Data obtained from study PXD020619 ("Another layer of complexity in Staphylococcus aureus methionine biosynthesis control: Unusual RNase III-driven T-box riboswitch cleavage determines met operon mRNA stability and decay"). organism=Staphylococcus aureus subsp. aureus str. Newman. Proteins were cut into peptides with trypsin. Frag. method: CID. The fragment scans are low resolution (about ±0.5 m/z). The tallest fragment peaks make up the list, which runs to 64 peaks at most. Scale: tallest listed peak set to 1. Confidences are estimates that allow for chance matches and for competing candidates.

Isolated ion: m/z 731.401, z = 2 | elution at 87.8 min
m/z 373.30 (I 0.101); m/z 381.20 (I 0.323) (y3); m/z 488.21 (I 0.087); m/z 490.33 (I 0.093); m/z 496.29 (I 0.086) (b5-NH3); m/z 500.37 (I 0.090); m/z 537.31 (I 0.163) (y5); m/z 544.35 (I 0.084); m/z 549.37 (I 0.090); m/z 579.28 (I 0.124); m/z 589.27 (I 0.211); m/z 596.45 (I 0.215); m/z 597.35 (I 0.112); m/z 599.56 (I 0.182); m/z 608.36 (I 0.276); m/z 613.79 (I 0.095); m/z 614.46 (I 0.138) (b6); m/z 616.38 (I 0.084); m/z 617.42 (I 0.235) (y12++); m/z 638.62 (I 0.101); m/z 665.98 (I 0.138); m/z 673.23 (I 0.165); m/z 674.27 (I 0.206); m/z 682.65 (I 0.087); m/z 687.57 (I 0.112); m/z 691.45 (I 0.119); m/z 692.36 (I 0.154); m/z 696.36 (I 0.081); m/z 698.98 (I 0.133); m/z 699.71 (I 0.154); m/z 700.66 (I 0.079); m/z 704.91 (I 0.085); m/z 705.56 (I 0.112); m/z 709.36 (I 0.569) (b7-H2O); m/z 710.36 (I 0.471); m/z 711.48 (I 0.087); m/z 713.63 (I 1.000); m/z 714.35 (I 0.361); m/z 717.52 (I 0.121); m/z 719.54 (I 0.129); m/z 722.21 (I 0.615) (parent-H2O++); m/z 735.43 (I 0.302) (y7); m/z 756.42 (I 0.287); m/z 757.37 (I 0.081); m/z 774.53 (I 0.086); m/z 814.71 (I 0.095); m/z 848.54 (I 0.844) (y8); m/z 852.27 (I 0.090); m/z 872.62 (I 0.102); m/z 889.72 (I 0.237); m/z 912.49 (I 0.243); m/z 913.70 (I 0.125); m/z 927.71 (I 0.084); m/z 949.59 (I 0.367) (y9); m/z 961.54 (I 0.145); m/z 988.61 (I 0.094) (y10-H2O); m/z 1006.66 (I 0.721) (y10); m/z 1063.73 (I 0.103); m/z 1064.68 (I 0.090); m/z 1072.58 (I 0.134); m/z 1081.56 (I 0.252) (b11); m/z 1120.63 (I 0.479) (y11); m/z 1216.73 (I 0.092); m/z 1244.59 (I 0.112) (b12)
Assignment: IDINGTLPTGVYAK, probability 99%
Chemical formula: C66H108N16O21
Species: Staphylococcus aureus
Neutral mass: 1460.787 Da